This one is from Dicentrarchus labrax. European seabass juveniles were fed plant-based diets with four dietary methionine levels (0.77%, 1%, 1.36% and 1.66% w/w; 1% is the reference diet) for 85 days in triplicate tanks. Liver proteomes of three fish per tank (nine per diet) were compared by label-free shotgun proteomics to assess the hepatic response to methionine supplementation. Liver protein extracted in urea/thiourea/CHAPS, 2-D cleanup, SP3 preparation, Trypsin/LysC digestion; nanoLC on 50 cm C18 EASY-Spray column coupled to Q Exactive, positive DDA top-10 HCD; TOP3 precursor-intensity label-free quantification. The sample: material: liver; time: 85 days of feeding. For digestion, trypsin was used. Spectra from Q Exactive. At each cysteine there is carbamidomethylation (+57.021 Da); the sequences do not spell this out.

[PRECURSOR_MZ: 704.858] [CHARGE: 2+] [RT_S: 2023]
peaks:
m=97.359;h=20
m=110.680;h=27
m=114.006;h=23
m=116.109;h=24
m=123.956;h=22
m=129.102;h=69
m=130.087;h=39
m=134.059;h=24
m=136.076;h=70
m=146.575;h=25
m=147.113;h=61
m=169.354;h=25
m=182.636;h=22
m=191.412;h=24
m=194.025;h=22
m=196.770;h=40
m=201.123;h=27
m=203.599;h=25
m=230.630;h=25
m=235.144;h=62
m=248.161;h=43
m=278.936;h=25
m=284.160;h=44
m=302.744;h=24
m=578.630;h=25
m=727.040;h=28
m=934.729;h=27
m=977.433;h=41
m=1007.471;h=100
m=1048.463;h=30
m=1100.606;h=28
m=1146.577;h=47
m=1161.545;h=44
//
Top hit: VYGGDDRVDAITK
Estimated confidence: probable, 90%
Modified residues: none; Theoretical neutral mass: 1407.6994 Da; Share of listed intensity explained: 43%; Cleavages seen: 5 of 12; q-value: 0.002; Protein match: Hydroxyacylglutathione hydrolase, mitochondrial (LOC127356171, A0A8C4EV95); Protein's organism: Dicentrarchus labrax; Precursor neutral mass: 1407.701 Da
Assigned peaks: 129.102 -> y1-H2O | 130.087 -> y1-NH3 | 136.076 -> imm Y | 147.113 -> y1 | 235.144 -> a2 | 248.161 -> y2 | 977.433 -> b9 | 1048.463 -> b10 | 1146.577 -> y11 | 1161.545 -> b11